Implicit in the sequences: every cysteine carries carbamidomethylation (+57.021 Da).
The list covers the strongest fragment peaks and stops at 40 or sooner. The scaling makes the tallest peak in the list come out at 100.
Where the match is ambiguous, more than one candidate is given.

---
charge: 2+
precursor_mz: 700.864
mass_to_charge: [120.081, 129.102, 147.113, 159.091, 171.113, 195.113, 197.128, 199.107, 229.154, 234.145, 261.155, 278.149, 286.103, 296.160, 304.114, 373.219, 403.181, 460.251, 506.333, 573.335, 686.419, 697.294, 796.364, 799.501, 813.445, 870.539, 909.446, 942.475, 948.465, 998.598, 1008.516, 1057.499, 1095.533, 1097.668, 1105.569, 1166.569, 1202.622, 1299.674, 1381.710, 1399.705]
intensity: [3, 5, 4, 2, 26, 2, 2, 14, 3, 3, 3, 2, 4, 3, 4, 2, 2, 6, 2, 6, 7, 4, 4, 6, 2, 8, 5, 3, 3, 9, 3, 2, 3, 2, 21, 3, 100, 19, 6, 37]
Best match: TPPPVLVFCENK
Confidence: 99%
Chemical formula: C64H101N15O18S
Monoisotopic mass: 1399.7170 Da
Measured neutral mass: 1399.713 Da
Order not shown by the fragments: F8-E10
Peaks accounted for: 120.08 -> imm F; 129.10 -> y1-H2O+; 147.11 -> y1+; 171.11 -> a2+; 195.11 -> PP internal; 197.13 -> PV internal; 199.11 -> b2+; 261.16 -> y2+; 278.15 -> b3-H2O+; 296.16 -> b3+; 506.33 -> PPVLV internal; 686.42 -> b7-H2O+; 697.29 -> y5+; 796.36 -> y6+; 909.45 -> y7+; 1008.52 -> y8+; 1105.57 -> y9+; 1202.62 -> y10+; 1299.67 -> y11+

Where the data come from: The material is from Nicotiana benthamiana. Enzyme: trypsin. Processing: isotope clusters collapsed and converted to charge 1; other peaks left as measured.